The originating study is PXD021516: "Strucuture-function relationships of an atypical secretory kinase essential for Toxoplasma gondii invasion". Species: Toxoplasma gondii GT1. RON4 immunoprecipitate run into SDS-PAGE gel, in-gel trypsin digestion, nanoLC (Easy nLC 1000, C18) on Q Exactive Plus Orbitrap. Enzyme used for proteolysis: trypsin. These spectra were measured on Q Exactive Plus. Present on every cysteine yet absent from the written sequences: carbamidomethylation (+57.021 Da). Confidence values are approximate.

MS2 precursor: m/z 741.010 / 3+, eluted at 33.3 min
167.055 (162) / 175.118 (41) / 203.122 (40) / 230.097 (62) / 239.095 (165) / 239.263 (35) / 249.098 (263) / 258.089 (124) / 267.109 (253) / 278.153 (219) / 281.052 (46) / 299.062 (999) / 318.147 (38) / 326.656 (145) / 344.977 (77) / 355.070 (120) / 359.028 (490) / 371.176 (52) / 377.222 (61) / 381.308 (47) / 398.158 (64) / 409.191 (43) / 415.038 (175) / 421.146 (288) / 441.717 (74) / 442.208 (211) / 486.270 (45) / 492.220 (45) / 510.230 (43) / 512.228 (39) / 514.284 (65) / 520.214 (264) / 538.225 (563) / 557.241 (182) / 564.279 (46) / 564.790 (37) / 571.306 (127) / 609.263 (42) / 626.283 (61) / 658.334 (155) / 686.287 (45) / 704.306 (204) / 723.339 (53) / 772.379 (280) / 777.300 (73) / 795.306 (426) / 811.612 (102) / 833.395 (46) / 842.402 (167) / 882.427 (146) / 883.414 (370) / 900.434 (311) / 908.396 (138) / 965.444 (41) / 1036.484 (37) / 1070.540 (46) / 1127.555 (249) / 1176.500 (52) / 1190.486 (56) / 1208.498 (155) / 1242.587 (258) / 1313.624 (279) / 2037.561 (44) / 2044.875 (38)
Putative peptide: EHGDVPCIADGGIQNSGHVMK
Estimated confidence: 99%
Could also be: none close
Formula: C91H145N29O32S2
Monoisotopic mass: 2220.0052 Da
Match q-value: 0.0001
Protein match: Inosine-5'-monophosphate dehydrogenase (Q4VRV8)
Protein's organism: Toxoplasma gondii
Marked peaks:
mz,ion
230.097,int PC-CO
249.098,b2-H2O
258.089,int PC
267.109,b2
278.153,y2
318.147,b6++
371.176,int PCI
377.222,y3
398.158,b7++
421.146,b4-H2O
441.717,y8-H2O++
442.208,y8-NH3++
510.230,a5
514.284,y4
520.214,b5-H2O
538.225,b5
557.241,int PCIAD
564.279,y11++
571.306,y5
658.334,y6
772.379,y7
777.300,b7-H2O
795.306,b7
833.395,y16-H2O++
842.402,y16++
882.427,y8-H2O
883.414,y8-NH3
900.434,y8
908.396,b8
1070.540,y10
1127.555,y11
1190.486,b12-H2O
1208.498,b12
1242.587,y12
1313.624,y13